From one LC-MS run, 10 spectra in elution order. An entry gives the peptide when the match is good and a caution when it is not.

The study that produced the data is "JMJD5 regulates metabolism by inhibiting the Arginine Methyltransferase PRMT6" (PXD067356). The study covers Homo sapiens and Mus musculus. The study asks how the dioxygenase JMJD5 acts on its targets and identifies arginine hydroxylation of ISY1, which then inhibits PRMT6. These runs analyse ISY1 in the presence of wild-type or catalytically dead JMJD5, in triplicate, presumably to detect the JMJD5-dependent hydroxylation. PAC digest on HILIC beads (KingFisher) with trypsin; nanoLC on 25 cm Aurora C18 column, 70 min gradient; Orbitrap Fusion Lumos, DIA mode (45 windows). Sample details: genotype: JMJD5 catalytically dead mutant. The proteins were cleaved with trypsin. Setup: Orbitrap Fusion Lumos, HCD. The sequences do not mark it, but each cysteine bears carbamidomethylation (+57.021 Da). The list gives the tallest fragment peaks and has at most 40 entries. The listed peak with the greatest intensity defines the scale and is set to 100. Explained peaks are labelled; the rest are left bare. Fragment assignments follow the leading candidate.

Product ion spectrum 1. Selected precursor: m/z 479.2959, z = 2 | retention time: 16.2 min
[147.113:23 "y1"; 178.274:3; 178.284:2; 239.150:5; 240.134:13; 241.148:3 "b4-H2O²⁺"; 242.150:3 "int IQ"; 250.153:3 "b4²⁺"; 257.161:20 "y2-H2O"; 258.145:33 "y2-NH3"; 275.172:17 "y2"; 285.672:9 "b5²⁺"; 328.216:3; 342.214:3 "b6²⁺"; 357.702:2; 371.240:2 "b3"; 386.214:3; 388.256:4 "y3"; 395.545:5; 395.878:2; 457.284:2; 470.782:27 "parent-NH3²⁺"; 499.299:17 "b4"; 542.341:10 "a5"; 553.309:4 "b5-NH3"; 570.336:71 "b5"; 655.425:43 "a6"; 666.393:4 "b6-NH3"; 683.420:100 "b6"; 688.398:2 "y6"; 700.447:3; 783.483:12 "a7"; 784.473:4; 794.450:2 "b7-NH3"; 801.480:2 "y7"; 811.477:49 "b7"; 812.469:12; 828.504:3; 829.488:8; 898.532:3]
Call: RLTQAIQK
Confidence: confident, 99%
Share of listed intensity explained: 87% | Species: Homo sapiens

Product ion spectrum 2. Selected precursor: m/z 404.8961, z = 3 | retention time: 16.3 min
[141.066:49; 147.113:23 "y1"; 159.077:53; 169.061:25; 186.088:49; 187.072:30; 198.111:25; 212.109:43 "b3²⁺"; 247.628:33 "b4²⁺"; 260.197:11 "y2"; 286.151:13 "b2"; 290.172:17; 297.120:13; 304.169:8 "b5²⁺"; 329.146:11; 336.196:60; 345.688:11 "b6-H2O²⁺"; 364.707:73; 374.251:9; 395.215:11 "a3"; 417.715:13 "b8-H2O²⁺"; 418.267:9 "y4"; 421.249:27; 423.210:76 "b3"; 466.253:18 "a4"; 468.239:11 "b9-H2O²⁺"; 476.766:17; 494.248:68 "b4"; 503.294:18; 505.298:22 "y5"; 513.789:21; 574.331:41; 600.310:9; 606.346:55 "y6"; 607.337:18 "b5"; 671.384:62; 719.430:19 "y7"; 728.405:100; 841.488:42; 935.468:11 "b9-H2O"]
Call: REHALTSGTIK
Confidence: confident, 99%
Share of listed intensity explained: 39%
Likely interfering peptide: GEGQLGPAERAK (3+), giving 187.072 b2, 374.251 y3, 503.294 y4, 574.331 y5, 671.384 y6, 728.405 y7, 841.488 y8

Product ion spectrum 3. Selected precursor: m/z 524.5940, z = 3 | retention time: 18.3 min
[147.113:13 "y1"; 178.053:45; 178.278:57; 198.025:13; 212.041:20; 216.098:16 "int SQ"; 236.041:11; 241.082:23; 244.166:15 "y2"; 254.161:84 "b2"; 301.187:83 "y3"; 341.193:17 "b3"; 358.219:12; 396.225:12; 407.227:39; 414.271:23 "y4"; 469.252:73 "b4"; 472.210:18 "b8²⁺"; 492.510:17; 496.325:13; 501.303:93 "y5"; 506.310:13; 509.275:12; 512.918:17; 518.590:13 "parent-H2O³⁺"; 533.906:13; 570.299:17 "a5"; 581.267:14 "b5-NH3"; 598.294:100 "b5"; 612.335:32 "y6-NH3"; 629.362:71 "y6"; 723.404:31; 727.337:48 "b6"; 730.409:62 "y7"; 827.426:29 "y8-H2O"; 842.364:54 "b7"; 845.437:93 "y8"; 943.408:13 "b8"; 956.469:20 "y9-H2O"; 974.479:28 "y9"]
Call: RPSQEEDTQSIGPK
Confidence: confident, 99%
Share of listed intensity explained: 75% | Species: Homo sapiens

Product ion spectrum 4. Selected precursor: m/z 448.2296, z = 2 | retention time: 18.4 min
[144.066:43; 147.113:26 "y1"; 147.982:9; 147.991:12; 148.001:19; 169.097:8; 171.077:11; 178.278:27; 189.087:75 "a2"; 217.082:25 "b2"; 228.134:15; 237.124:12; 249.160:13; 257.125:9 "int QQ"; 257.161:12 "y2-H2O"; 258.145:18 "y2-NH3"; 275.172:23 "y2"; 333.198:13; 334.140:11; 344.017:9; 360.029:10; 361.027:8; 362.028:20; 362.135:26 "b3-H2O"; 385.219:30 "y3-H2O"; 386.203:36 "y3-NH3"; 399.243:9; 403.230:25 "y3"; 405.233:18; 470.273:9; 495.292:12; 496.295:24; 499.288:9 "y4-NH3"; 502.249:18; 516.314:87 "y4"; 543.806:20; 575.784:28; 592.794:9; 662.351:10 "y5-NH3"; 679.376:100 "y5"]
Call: DTYLQQK
Confidence: confident, 98%
Share of listed intensity explained: 57% | Species: Homo sapiens

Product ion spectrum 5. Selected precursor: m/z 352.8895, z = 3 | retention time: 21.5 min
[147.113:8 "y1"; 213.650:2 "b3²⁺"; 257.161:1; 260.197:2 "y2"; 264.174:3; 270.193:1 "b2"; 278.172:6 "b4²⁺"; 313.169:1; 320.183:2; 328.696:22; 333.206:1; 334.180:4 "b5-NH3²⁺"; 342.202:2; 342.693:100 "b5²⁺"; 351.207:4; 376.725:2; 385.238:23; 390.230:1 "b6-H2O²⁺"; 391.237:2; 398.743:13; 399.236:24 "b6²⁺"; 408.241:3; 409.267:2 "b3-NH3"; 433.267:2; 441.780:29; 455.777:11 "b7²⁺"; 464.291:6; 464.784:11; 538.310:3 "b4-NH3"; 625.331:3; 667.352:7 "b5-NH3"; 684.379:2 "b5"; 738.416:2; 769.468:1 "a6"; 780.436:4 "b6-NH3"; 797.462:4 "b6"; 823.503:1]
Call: RLREEILK
Confidence: fairly confident, 95%
Share of listed intensity explained: 58%

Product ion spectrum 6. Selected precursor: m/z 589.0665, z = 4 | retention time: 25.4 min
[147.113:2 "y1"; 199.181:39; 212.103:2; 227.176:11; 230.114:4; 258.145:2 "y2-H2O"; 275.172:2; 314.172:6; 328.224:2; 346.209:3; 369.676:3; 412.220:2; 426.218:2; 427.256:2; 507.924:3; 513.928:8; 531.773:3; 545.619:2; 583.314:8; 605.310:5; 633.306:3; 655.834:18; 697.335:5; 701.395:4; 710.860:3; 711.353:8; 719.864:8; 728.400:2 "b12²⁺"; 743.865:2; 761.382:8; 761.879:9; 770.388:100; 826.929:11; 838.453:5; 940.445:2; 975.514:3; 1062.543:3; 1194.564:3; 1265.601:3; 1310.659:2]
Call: IQRDVSHNHRLVPGPELEEK
Confidence: tentative, 60%
Lower-ranked matches: something else [tentative, 40%]

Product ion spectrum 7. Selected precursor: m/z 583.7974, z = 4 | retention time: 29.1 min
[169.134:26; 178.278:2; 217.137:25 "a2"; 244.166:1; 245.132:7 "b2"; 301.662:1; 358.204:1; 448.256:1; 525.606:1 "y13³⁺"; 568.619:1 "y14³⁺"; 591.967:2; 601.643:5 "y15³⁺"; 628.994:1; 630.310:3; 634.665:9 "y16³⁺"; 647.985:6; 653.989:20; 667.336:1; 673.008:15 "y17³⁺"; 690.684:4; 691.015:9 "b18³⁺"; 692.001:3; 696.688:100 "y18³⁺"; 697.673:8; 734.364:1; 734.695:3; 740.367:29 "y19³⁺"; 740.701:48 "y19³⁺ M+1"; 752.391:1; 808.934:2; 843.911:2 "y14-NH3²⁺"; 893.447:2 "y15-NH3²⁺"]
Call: LMADVVEEETRRSQQAARDK
Confidence: fairly confident, 90%
Share of listed intensity explained: 74%

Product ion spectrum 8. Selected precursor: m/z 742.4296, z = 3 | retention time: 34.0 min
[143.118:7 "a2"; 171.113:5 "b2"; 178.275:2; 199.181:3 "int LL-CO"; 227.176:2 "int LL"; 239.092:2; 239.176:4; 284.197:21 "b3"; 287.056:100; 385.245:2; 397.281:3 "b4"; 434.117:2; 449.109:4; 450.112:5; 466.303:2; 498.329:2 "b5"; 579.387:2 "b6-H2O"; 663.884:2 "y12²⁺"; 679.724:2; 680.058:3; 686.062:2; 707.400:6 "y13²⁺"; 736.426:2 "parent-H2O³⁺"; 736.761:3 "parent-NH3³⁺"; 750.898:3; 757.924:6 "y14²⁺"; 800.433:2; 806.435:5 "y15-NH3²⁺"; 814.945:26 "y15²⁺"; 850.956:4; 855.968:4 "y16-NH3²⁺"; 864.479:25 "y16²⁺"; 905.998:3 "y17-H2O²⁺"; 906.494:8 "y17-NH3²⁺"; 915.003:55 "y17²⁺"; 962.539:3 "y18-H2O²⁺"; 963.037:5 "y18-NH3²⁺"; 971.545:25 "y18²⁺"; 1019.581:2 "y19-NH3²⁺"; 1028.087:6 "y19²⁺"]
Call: GLLLTVNTSSQNGRPGRTLIK
Confidence: fairly confident, 90%
Share of listed intensity explained: 62% | Species: Homo sapiens

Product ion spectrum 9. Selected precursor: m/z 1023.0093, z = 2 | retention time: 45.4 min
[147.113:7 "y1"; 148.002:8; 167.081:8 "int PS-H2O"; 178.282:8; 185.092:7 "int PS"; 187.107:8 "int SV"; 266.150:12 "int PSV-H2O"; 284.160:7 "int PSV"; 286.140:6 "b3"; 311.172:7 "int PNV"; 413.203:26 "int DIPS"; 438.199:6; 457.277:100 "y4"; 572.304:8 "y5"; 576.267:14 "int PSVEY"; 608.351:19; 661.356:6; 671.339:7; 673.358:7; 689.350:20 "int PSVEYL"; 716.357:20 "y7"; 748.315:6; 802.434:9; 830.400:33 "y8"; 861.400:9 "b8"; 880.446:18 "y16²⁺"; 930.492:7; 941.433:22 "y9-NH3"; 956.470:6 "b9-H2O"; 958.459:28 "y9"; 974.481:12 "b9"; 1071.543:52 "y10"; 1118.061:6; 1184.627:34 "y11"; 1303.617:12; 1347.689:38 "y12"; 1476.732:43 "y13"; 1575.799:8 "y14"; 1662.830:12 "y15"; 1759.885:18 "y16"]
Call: GDIPSVEYLLQNGSDPNVK
Confidence: confident, 99%
Share of listed intensity explained: 85% | Species: Homo sapiens

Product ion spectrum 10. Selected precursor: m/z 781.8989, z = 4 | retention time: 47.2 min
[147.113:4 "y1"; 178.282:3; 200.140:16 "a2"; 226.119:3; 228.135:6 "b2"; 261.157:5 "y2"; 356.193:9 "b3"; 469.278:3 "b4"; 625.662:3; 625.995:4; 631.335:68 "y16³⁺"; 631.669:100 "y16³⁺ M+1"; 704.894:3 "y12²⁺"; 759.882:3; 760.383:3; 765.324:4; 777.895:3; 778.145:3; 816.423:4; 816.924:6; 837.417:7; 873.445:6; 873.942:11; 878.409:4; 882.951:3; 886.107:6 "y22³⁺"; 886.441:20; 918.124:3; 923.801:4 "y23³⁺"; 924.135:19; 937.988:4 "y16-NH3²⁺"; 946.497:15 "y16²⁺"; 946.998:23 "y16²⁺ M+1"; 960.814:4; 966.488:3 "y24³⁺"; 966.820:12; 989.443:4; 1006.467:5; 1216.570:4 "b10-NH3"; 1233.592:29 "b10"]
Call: NLQLFMENKDPRDDLFDRLTTTSLNK
Confidence: fairly confident, 90%
Share of listed intensity explained: 69% | Species: Homo sapiens